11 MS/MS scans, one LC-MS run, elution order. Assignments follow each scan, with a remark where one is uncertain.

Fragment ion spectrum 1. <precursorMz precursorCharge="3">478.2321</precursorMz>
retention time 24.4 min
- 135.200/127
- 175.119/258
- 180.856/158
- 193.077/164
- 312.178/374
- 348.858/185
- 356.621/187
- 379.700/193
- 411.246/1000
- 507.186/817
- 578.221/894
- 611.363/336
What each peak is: {"y1 +R": 175.119, "y2 +H": 312.178, "y3 +V": 411.246, "y5 +SI": 611.363, "b4-H2O": 507.186, "b5-H2O": 578.221}
Sequence: EEEHAPESIVHR (fairly confident)

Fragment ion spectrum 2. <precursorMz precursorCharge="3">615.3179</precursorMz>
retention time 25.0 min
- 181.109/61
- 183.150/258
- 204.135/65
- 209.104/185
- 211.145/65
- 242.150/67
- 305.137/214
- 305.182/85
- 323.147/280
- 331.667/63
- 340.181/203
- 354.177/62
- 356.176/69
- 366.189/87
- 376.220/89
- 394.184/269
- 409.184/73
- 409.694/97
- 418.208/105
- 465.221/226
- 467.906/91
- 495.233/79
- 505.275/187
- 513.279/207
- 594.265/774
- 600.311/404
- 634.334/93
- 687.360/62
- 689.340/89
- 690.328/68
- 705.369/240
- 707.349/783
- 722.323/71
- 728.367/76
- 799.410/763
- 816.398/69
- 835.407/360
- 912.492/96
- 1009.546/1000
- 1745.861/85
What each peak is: none
Sequence: no confident match

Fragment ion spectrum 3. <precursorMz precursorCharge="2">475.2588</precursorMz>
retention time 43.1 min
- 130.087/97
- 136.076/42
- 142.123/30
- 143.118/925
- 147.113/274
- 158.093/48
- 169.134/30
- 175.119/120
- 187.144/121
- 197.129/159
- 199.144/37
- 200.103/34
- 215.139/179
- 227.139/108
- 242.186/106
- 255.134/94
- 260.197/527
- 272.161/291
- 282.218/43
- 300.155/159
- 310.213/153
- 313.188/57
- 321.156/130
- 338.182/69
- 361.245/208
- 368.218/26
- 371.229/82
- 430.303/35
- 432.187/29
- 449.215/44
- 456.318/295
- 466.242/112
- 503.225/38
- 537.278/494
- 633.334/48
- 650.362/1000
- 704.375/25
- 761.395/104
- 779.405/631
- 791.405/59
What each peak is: none
Sequence: unidentified

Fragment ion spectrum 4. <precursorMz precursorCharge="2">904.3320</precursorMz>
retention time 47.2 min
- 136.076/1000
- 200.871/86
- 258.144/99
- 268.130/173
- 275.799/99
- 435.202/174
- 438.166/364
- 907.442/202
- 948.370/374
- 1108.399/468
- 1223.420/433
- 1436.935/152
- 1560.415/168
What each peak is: {"y3 +C[+57.0215]QK": 435.202, "y7": 948.370, "y8 +C[+57.0215]": 1108.399, "y9 +D": 1223.420, "b3 +[-17.0265]-QYY": 438.166, "y2-NH3": 258.144, "imm. Y": 136.076}
Sequence: [-17.0265]-QYYFDC[+57.0215]SC[+57.0215]EHC[+57.0215]QK (fairly confident)

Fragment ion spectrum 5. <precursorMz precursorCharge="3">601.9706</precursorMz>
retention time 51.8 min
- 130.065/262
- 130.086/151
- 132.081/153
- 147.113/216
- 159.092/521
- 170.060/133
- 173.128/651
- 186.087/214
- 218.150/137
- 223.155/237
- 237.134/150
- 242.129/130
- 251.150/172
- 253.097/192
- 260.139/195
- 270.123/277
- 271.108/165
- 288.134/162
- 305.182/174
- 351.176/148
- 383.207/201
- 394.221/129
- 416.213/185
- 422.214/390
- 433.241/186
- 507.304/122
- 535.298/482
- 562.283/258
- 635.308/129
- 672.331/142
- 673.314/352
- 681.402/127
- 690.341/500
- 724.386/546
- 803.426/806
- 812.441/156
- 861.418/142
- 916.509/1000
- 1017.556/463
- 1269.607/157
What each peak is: {"y1 +K": 147.113, "y2 +A": 218.150, "y6": 681.402, "y7 +M": 812.441, "y11": 1269.607, "y11++": 635.308, "b2 +AN": 186.087, "b4 +VH": 422.214, "b5 +I": 535.298, "b8 +PND": 861.418, "y1-NH3": 130.086, "a4": 394.221, "a5": 507.304, "NVH internal": 351.176}
Sequence: ANVHIPNDMMNHVLAK (confident)

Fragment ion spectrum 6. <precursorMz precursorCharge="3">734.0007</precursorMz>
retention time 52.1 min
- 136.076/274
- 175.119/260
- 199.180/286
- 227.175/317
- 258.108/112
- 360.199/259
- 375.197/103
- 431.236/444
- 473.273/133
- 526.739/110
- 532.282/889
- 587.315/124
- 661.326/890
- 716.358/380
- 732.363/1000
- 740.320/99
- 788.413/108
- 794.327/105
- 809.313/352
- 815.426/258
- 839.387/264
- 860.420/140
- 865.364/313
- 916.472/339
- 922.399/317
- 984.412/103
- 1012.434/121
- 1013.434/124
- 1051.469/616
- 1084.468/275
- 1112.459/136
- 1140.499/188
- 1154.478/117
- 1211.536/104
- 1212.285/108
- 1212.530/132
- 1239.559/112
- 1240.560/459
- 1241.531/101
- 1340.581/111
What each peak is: none
Sequence: unidentified

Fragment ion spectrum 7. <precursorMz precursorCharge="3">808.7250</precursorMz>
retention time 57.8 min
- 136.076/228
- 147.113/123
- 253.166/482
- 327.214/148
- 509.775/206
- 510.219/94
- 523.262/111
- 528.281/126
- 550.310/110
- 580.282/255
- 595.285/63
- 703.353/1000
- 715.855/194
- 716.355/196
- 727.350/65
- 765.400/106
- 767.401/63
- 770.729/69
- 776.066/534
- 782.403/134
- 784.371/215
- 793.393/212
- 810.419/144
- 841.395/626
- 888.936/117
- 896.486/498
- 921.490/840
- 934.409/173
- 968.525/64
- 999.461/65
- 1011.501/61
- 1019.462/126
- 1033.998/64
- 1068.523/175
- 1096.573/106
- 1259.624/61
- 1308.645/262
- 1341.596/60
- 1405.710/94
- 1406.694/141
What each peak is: none
Sequence: no peptide assigned

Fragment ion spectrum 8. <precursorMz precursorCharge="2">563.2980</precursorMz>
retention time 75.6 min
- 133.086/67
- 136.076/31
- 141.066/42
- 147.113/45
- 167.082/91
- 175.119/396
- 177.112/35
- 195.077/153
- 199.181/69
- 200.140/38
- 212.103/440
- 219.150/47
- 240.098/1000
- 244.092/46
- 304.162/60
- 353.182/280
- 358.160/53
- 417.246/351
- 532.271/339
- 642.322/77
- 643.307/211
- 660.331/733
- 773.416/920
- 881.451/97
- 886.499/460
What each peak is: {"y1 +R": 175.119, "y2 +E": 304.162, "y4 +VE": 532.271, "y5 +Q": 660.331, "y6 +L": 773.416, "b3 +[-17.0265]-QLQ": 353.182, "y5-H2O": 642.322, "y5-NH3": 643.307, "VEE internal": 358.160}
Sequence: [-17.0265]-QLQLQVEER (tentative)

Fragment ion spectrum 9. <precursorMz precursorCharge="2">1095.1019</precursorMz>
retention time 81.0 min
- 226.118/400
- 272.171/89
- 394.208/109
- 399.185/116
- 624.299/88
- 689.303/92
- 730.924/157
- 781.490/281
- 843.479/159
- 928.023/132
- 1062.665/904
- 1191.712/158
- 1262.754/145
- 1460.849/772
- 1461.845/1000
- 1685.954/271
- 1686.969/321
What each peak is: {"y2 +PR": 272.171, "y7": 781.490, "y10 +PLA": 1062.665, "y11 +E": 1191.712, "y12 +A": 1262.754, "y14 +PT": 1460.849, "y14++": 730.924, "y16 +PQ": 1685.954, "y16++": 843.479, "PQ internal": 226.118, "PAPQ internal": 394.208, "PTAE internal": 399.185, "PQPTAE internal": 624.299, "y14 isotope": 1461.845, "y16 isotope": 1686.969}
Sequence: FSTPAPQPTAEPLAPTVLVPR (fairly confident)

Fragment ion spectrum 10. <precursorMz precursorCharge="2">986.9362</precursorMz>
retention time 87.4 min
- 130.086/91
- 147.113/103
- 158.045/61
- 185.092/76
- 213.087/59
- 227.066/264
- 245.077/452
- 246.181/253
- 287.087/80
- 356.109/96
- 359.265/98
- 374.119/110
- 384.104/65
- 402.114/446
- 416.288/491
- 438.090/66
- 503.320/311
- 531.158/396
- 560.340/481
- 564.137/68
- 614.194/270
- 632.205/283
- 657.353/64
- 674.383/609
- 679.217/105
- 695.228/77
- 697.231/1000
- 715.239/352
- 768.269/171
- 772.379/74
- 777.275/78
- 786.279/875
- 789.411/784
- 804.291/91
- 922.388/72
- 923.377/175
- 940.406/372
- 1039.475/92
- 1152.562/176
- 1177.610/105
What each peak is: none
Sequence: not identified

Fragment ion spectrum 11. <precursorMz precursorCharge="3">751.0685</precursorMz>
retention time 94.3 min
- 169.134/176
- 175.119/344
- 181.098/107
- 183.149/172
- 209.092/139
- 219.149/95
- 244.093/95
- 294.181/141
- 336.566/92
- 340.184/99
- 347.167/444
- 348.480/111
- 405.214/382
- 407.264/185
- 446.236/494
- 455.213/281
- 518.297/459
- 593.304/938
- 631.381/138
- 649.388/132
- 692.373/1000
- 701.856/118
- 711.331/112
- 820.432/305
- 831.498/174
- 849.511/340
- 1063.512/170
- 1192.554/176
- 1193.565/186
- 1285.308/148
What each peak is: {"y1 +R": 175.119, "y3 +GD": 347.167, "y4 +V": 446.236, "y5 +F": 593.304, "y6 +V": 692.373, "y7 +Q": 820.432, "y9 +DQ": 1063.512, "y10 +E": 1192.554, "y12++ +PL": 701.856, "b6": 649.388, "b8 +VT": 849.511, "b2-H2O": 209.092, "b4-H2O": 405.214, "b5-H2O": 518.297, "b6-H2O": 631.381, "b8-H2O": 831.498, "DQ internal": 244.093, "PPV internal": 294.181, "PLE internal": 340.184, "PPVL internal": 407.264, "PLED internal": 455.213, "PLEDQQ internal": 711.331, "y10 isotope": 1193.565}
Sequence: EPPVLIVTPLEDQQVFVGDR (confident)

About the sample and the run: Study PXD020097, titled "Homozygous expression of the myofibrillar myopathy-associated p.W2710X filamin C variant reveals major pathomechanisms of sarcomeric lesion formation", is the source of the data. organism=Mus musculus. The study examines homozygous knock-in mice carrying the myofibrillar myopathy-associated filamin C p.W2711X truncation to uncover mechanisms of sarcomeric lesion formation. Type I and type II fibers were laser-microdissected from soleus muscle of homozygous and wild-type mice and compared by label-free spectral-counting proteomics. Recorded for this sample: material: soleus muscle fiber sarcoplasm, laser-microdissected; extract: tryptic digest. Protein digestion was performed with trypsin. The peptides were measured on Q Exactive.